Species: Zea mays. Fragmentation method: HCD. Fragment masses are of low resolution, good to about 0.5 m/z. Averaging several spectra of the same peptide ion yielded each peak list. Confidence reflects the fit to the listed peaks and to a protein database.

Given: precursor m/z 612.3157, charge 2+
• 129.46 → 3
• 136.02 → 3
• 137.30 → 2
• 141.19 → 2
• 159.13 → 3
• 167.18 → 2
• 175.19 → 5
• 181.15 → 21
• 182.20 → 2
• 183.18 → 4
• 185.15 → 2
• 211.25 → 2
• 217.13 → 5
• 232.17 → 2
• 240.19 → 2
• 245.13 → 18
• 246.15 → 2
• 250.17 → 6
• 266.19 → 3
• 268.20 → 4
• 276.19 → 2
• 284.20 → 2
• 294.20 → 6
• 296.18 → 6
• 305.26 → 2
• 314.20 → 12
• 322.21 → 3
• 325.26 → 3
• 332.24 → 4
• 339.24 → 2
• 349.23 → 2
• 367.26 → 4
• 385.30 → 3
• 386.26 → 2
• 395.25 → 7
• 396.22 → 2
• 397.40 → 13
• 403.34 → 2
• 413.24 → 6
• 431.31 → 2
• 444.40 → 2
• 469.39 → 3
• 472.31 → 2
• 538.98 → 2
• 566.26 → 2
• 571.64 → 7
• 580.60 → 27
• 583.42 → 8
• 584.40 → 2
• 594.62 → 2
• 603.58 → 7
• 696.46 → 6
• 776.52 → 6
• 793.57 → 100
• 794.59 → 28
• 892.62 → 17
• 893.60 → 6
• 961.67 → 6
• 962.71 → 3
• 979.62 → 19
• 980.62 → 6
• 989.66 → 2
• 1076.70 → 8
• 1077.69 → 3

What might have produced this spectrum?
{"M(ox)PSVPLNFFR": "99%"}

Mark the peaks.
175.19: y(1)+
217.13: a(2)+
245.13: b(2)+
314.20: b(3)-H2O+
322.21: y(2)+
332.24: b(3)+
397.40: y(6)++
403.34: a(4)+
413.24: b(4)-H2O+
431.31: b(4)+
469.39: y(3)+
583.42: y(4)+
584.40: y(4)+ M+1
603.58: parent-H2O++
696.46: y(5)+
776.52: y(6)-NH3+
793.57: y(6)+
794.59: y(6)+ M+1
892.62: y(7)+
893.60: y(7)+ M+1
961.67: y(8)-H2O+
962.71: y(8)-H2O+ M+1
979.62: y(8)+
980.62: y(8)+ M+1
1076.70: y(9)+
1077.69: y(9)+ M+1

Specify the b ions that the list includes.
b2, b3 and b4.